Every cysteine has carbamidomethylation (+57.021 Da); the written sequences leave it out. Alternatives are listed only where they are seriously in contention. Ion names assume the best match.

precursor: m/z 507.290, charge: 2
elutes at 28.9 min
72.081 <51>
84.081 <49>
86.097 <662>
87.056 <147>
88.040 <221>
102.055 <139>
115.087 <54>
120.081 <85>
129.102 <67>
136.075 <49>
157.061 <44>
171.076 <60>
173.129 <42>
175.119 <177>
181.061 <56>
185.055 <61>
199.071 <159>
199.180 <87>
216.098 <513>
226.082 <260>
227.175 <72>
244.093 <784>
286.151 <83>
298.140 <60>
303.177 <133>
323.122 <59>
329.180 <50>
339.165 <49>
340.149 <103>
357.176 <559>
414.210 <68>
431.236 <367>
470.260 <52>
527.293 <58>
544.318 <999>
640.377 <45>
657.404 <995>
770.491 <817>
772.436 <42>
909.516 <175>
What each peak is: imm(L/I) at 86.097, a1 at 87.056, imm(E) at 102.055, y1 at 175.119, internal-LL-CO at 199.180, a2 at 216.098, b2-H2O at 226.082, internal-LL at 227.175, b2 at 244.093, y2-NH3 at 286.151, y2 at 303.177, a3 at 329.180, b3-H2O at 339.165, b3-NH3 at 340.149, b3 at 357.176, y3-NH3 at 414.210, y3 at 431.236, b4 at 470.260, y4-NH3 at 527.293, y4 at 544.318, y5-NH3 at 640.377, y5 at 657.404, y6 at 770.491
Top hit: NELLLQQR
Conf.: 99%
PTMs: none
Calculated mass: 1012.5665 Da
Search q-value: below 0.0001
Protein match: isopentenyl-diphosphate Delta-isomerase (SMACR_04800, A0A8S9A3L4)
Protein's organism: Sordaria macrospora
Neutral mass: 1012.565 Da
Order taken from the database: N1-E2

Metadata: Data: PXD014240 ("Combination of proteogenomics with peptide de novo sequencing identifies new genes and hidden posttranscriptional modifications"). The sample was prepared from Sordaria macrospora. Proteolysis: trypsin.